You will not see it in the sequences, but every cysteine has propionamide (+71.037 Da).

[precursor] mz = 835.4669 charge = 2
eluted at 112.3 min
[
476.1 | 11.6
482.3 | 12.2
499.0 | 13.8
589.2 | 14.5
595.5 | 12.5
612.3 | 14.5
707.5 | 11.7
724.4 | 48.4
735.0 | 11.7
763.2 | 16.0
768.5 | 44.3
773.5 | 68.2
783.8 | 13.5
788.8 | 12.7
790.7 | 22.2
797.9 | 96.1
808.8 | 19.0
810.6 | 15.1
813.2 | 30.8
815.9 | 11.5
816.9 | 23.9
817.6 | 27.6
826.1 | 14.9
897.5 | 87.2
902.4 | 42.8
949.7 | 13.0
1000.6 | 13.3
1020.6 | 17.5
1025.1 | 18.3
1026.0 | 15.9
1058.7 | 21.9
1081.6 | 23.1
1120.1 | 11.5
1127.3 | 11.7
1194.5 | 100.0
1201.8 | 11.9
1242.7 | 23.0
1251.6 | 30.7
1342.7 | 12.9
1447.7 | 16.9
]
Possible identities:
1) NTLVALREPSLGPVFG, probability 0.99
Mods: none
Elemental formula: C76H124N20O22
Calculated mass: 1668.9199 Da
Precursor error: -0.4 ppm
Intensity explained: 64%
Cleavages seen: 9 of 15
Organism: Eubacterium maltosivorans
Measured neutral mass: 1668.919 Da
Cleavage: one end was not made by the enzyme
Residues whose order the peaks leave open: N1-V4, A5-L6, P9-S10, P13-V14
Labelled peaks: 476.1 is y5, 482.3 is b5-NH3, 589.2 is y6, 595.5 is b6-NH3, 612.3 is b6, 724.4 is b14 2+, 768.5 is b7, 773.5 is y8, 797.9 is b15 2+, 897.5 is b8, 902.4 is y9, 1058.7 is y10, 1081.6 is b10, 1194.5 is b11, 1242.7 is y12, 1251.6 is b12, 1447.7 is b14

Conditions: Sample species: Eubacterium maltosivorans. Experimental condition: material: cells; time: late exponential phase. enzyme=trypsin. Instrument = LTQ Orbitrap; fragmentation = CID. Fragment m/z values are accurate only to about 0.5.